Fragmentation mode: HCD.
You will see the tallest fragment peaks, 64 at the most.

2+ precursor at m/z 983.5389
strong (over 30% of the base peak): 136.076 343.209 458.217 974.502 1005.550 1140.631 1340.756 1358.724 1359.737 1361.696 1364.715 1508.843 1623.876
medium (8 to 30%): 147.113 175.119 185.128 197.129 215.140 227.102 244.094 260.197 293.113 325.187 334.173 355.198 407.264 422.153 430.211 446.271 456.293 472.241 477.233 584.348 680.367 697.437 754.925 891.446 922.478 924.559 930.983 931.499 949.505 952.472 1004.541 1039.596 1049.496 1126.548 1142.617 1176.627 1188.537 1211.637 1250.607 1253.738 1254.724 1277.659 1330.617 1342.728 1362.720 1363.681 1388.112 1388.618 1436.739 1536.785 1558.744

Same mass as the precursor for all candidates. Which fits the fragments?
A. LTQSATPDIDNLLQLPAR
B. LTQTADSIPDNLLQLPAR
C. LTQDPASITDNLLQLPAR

C
Ion types: b and y; matched: 9 for A, 9 for B and 15 for C.

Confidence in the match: 0.90
What each peak is: y1 (175.119), y3 (343.209), y4 (456.293), y5 (584.348), y6 (697.437), y8 (924.559), y9 (1039.596), y10 (1140.631), y11 (1253.738), y12 (1340.756), y14 (1508.843), y14^2 (754.925), b2 (215.140), b4 (458.217), b15 (1623.876), b2-H2O (197.129), b3-H2O (325.187), b13-H2O (1364.715), int QD (244.094)